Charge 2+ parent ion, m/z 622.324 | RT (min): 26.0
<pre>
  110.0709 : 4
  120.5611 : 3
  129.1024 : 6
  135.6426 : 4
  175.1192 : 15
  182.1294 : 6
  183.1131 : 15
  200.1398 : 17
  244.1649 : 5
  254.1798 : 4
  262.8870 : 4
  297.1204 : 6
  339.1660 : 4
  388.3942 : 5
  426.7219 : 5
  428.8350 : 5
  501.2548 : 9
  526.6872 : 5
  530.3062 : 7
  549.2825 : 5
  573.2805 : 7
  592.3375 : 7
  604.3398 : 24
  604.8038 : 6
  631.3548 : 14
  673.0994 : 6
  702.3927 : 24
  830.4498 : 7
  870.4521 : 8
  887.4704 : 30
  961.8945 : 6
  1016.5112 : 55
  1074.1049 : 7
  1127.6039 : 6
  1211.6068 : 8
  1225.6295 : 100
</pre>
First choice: QVEGQATNLQR (confident)
PTMs: none | Formula: C50H86N18O19 | Monoisotopic mass: 1242.6317 Da | Share of listed intensity explained: 41% | Cleavages seen: 7 of 10 | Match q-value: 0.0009 | Protein's organism: Homo sapiens | Observed mass: 1242.633 Da
What each peak is: 175.1192 (y1) | 530.3062 (y4) | 631.3548 (y5) | 702.3927 (y6) | 830.4498 (y7) | 887.4704 (y8) | 1016.5112 (y9) | 870.4521 (y8-NH3) | 339.1660 (b3-H2O) | 200.1398 (a2)

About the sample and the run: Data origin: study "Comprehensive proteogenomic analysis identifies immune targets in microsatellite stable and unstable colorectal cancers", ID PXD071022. Organism: Homo sapiens. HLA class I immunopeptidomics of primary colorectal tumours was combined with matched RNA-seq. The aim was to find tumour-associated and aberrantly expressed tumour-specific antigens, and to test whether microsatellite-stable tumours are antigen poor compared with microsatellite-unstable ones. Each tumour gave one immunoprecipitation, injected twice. Recorded for this sample: material: primary tumor tissue (colon); clinical group: colorectal adenocarcinoma; extract: HLA class I peptides (W6/32 immunoprecipitation). These peptides were analyzed without prior protease digestion. MS/MS acquired on Orbitrap Ascend.